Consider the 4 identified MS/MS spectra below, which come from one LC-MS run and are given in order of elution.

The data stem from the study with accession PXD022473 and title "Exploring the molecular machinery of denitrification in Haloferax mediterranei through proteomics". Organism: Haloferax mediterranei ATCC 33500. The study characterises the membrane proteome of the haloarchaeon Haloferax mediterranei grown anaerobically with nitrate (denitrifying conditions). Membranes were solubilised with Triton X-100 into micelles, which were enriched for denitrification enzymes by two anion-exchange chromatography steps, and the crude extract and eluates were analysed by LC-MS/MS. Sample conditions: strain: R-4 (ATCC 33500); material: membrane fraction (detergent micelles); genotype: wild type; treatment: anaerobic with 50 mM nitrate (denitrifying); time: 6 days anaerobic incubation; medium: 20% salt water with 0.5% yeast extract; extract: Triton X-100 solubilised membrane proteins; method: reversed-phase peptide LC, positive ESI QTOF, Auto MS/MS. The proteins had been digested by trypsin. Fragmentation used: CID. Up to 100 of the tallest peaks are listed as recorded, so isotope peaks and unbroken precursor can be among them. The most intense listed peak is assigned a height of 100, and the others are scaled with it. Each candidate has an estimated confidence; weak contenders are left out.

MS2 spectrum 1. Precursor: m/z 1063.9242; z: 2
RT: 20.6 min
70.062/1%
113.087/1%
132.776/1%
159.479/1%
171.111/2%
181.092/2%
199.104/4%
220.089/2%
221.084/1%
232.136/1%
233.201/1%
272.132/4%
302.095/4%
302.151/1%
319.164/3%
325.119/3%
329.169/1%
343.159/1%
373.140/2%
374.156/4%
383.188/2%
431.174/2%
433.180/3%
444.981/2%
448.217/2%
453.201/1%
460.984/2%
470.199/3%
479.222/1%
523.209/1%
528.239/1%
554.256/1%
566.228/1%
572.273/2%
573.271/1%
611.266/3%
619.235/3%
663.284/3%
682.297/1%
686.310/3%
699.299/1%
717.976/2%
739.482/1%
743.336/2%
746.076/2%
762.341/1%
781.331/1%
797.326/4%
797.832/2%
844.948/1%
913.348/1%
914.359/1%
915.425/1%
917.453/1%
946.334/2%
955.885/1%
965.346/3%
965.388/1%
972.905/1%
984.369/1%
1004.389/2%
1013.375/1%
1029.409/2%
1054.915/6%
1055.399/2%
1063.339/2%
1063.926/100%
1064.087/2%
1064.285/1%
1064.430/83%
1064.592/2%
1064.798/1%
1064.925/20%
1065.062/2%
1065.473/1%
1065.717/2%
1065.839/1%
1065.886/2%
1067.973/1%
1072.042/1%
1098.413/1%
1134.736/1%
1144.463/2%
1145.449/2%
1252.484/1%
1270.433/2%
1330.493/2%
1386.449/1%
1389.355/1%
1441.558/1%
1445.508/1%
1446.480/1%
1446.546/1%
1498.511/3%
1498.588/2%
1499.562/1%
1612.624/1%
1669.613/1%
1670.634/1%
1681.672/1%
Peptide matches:
1. TPTTGGGGGGGGGDDADDAYESGR (probable)
Molecular formula: C82H123N27O40
Monoisotopic mass: 2125.8421 Da
Error: -3.9 ppm
Peak identities:
448.217 → y4
1098.413 → y10
1441.558 → y15
1498.588 → y16
1612.624 → y18
1669.613 → y19
199.104 → b2
572.273 → b7
686.310 → b9
743.336 → b10
1029.409 → b14
1144.463 → b15
1330.493 → b17
302.151 → y3-NH3
965.388 → y9-H2O
1252.484 → y12-H2O
955.885 → y22-H2O++
1004.389 → y23-H2O++
383.188 → b4-H2O
554.256 → b7-H2O
171.111 → a2
1054.915 → precursor-H2O++
1055.399 → precursor-NH3++
373.140 → internal-ADDA
573.271 → b7 iso1

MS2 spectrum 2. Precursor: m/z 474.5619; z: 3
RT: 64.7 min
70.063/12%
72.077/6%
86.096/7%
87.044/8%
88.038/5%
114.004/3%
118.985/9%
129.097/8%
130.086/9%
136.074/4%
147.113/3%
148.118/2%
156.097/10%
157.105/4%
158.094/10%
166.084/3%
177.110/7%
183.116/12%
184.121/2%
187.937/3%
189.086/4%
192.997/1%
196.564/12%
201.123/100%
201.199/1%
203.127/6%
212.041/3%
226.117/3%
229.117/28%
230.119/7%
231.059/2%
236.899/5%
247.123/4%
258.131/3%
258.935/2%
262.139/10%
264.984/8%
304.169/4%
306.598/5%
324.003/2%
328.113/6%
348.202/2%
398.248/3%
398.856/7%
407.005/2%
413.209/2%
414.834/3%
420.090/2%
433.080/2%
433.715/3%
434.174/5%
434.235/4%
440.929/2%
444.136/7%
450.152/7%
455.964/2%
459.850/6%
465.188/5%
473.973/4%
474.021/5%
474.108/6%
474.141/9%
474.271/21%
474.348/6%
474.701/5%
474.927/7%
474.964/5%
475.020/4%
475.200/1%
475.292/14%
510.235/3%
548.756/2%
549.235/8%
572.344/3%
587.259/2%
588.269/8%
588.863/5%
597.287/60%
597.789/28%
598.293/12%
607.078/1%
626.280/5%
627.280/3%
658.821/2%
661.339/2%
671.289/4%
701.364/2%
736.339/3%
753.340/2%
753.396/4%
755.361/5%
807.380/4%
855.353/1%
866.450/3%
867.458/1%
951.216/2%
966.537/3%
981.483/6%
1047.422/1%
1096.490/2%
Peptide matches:
1. DLPDDIKDTFDK (probable)
Molecular formula: C62H96N14O24
Monoisotopic mass: 1420.6722 Da
Error: -5.8 ppm
Peak identities:
147.113 → y1
262.139 → y2
866.450 → y7
981.483 → y8
1096.490 → y9
548.756 → y9++
597.287 → y10++
229.117 → b2
130.086 → y1-NH3
247.123 → y4-NH3++
736.339 → y6-NH3
588.269 → y10-H2O++
88.038 → a1
201.123 → a2
231.059 → internal-DD
328.113 → internal-PDD
70.063 → immonium P
86.096 → immonium L/I
230.119 → b2 iso1
597.789 → y10++ iso1
598.293 → y10++ iso2
867.458 → y7 iso1

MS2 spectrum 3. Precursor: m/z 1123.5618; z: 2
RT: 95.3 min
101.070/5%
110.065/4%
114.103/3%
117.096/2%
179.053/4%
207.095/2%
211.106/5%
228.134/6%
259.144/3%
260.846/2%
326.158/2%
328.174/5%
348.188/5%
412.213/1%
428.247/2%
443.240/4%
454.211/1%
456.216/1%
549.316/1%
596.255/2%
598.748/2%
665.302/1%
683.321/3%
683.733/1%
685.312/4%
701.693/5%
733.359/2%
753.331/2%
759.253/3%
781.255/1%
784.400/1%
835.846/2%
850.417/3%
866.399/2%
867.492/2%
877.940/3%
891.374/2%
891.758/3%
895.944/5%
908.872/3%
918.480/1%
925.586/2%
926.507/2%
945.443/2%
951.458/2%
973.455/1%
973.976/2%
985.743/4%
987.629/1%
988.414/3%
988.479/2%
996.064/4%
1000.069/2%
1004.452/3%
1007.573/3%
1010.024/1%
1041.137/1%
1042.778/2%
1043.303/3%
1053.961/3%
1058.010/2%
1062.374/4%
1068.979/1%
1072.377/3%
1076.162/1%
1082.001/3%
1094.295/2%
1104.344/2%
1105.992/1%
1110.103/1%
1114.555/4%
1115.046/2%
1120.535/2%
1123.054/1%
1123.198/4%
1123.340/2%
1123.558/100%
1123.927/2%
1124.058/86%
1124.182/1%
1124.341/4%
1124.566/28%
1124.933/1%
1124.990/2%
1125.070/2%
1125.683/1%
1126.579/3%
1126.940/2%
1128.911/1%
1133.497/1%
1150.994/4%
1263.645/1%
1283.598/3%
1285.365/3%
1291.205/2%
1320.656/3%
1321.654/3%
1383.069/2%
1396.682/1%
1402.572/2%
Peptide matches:
1. VEVQPEMIGHYLGEFQLTR (probable)
Molecular formula: C101H156N26O30S
Monoisotopic mass: 2245.1201 Da
Error: -4.9 ppm
Peak identities:
1126.579 → y9
1263.645 → y10
1320.656 → y11
895.944 → y15++
1120.535 → b10
1283.598 → b11
1396.682 → b12
951.458 → y16-NH3++
211.106 → b2-H2O
665.302 → b6-NH3
1114.555 → precursor-H2O++
1123.558 → precursor++
101.070 → immonium Q
1124.058 → precursor++ iso1
1124.566 → precursor++ iso2
1125.070 → precursor++ iso3
1321.654 → y11 iso1

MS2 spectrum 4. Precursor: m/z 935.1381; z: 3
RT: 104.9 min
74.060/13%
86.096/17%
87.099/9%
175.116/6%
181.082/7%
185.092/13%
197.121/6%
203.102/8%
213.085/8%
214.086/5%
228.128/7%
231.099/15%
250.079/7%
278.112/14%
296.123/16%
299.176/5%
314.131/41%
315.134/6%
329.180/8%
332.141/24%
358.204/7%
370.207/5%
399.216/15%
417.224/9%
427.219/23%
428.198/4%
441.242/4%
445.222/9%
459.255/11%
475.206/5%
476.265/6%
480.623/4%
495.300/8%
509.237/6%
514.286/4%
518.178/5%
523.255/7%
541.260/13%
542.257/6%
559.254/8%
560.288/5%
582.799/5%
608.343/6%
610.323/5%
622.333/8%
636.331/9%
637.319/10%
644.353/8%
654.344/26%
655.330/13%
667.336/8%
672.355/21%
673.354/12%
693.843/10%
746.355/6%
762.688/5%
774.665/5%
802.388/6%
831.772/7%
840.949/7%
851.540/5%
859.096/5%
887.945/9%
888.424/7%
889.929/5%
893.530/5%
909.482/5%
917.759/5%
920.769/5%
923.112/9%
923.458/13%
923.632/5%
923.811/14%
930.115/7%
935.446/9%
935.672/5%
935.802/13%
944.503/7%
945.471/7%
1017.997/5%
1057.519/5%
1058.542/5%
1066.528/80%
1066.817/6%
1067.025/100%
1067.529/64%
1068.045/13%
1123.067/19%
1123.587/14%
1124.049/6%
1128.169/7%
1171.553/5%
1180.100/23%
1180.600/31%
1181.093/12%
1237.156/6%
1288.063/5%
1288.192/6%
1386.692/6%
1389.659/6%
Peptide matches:
1. ETTINLPFITATDSGPVHLEYDLTR (probable)
Molecular formula: C125H195N31O42
Monoisotopic mass: 2802.4076 Da
Error: -5.4 ppm
Peak identities:
175.116 → y1
667.336 → y5
909.482 → y7
1386.692 → y12
693.843 → y12++
887.945 → y16++
1017.997 → y18++
1066.528 → y19++
1123.067 → y20++
1180.100 → y21++
231.099 → b2
332.141 → b3
445.222 → b4
672.355 → b6
1057.519 → y19-H2O++
213.085 → b2-H2O
314.131 → b3-H2O
427.219 → b4-H2O
541.260 → b5-H2O
654.344 → b6-H2O
655.330 → b6-NH3
203.102 → a2
644.353 → a6
329.180 → internal-TIN
459.255 → internal-PFIT
74.060 → immonium T
86.096 → immonium L/I
315.134 → b3-H2O iso1
673.354 → b6 iso1
1067.025 → y19++ iso1
1067.529 → y19++ iso2
1180.600 → y21++ iso1
1181.093 → y21++ iso2